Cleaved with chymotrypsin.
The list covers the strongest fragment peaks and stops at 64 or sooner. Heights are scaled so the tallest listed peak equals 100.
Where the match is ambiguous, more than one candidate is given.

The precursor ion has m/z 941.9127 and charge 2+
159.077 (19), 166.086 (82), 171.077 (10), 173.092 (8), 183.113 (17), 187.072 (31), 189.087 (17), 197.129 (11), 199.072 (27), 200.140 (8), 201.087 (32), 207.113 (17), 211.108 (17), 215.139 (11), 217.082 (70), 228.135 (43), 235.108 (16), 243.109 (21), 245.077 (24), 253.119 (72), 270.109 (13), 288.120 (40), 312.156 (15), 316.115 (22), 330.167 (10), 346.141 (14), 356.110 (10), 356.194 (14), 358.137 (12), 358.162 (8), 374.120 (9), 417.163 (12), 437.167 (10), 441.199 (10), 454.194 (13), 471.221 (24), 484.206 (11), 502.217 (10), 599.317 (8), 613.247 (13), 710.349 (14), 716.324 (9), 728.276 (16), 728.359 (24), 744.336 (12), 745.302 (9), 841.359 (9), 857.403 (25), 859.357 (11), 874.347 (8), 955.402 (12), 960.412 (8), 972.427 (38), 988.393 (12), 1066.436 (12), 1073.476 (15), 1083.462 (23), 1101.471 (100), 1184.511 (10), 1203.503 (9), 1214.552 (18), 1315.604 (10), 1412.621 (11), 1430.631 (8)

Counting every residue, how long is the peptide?
Peptide length = 16 residues.

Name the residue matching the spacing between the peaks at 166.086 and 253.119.
With a residue mass of 87.032, serine (S) matches the gap of 87.033.

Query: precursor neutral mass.
1881.811 Da, the result of (m/z minus 1.00728) times 2.

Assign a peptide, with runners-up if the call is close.
LNQDKEEDELTDAESF
Certainty: confident

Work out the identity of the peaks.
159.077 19 DA-CO internal
166.086 82 y1+
171.077 10 none
173.092 8 AE-CO internal
183.113 17 none
187.072 31 DA internal
189.087 17 TD-CO internal
197.129 11 LT-H2O internal
199.072 27 TD-H2O internal
200.140 8 a2+
201.087 32 AE internal
207.113 17 none
211.108 17 b2-NH3+
215.139 11 LT internal
217.082 70 TD internal
228.135 43 b2+
235.108 16 y2-H2O+
243.109 21 NQ internal
245.077 24 ED internal
253.119 72 y2+
270.109 13 TDA-H2O internal
288.120 40 TDA internal
312.156 15 LTD-H2O internal
316.115 22 DAE internal
330.167 10 LTD internal
346.141 14 none
356.110 10 EED-H2O internal
356.194 14 b3+
358.137 12 NQD internal
358.162 8 DEL internal
374.120 9 EED internal
417.163 12 TDAE internal
437.167 10 none
441.199 10 none
454.194 13 b4-NH3+
471.221 24 b4+
484.206 11 none
502.217 10 DKEE internal
599.317 8 b5+
613.247 13 none
710.349 14 b6-H2O+
716.324 9 none
728.276 16 none
728.359 24 b6+
744.336 12 none
745.302 9 none
841.359 9 none
857.403 25 b7+
859.357 11 none
874.347 8 none
955.402 12 b8-NH3+
960.412 8 none
972.427 38 b8+
988.393 12 none
1066.436 12 none
1073.476 15 a9+
1083.462 23 b9-H2O+
1101.471 100 b9+
1184.511 10 none
1203.503 9 none
1214.552 18 b10+
1315.604 10 b11+
1412.621 11 y12+
1430.631 8 b12+

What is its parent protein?
Mitochondrial carrier (mtch-1, H2KYJ5), residues 125 to 140.

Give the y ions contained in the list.
y1, y2 and y12.

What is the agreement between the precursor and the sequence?
That is an error of -0.4 ppm, since the calculated m/z is 941.9131.

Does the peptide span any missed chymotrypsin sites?
2, C-terminal to L1 and L10.